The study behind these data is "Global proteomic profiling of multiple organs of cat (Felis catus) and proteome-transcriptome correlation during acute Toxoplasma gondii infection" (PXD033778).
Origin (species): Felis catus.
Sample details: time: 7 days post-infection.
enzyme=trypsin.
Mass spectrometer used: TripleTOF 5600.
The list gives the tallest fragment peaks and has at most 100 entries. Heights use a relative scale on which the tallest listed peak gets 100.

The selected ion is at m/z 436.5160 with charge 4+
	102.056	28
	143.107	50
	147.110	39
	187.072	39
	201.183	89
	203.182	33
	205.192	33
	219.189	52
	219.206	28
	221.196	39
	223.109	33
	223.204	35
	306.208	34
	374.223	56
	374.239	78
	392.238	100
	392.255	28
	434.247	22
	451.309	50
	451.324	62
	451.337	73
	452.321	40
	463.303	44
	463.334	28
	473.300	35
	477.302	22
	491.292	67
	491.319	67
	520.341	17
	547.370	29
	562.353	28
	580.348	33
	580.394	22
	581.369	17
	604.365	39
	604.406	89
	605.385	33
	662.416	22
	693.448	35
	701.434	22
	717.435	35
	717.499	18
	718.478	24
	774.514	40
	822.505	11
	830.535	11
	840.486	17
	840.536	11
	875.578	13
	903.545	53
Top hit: [iTRAQ8plex]-SVLIGEFLEK[iTRAQ8plex] (0.99)
Modified residues: an iTRAQ 8-plex tag on the N-terminus and an iTRAQ 8-plex tag on K10 | Formula: C67[13C]14H135N17[15N]2O22 | Calculated mass: 1742.0439 Da | Error: -5.2 ppm | Backbone bonds with an ion: 8 of 9 | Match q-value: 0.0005 | Species: Felis catus | Neutral mass: 1742.035 Da | Order not shown by the fragments: L8-E9
Fragment assignments: 102.06: imm. E, 392.26: b1, 451.32: y1, 491.32: b2, 562.35: y2-H2O, 604.41: b3, 693.45: y3, 717.50: b4, 774.51: b5, 822.51: y4-H2O, 903.55: b6